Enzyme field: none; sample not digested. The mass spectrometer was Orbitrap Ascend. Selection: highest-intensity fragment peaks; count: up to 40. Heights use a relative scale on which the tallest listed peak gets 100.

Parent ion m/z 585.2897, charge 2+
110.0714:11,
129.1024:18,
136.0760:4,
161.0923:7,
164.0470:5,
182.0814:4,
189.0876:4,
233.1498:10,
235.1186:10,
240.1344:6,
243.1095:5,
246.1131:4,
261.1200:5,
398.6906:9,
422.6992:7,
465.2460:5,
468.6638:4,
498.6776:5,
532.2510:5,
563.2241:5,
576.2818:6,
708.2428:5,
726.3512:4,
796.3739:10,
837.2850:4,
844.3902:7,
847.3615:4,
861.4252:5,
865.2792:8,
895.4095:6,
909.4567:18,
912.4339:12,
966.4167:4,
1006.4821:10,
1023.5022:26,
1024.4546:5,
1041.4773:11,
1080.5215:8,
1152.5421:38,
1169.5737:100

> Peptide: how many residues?
Length: 10 residues.

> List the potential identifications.
#1 KEWSQHINGA: confident, 99%

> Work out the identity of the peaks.
110.07 -> imm. H, 240.13 -> b2-H2O, 243.11 -> y3-H2O, 261.12 -> y3, 398.69 -> b6(2+), 532.25 -> b9-NH3(2+), 576.28 -> precursor-H2O(2+), 726.35 -> y7, 796.37 -> b6, 895.41 -> y8-NH3, 909.46 -> b7, 912.43 -> y8, 1006.48 -> b8-NH3, 1023.50 -> b8, 1024.45 -> y9-NH3, 1041.48 -> y9, 1080.52 -> b9, 1169.57 -> precursor

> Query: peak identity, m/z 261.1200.
m/z 261.1200 is labelled y3, which refers to the last 3 residues (NGA), charge 1+.

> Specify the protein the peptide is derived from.
Matrin-3 (MATR3, P43243), residues 304 to 313.

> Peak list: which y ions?
y3, y7, y8 and y9.

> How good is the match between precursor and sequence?
The error is +2.0 ppm, given a calculated m/z of 585.2885.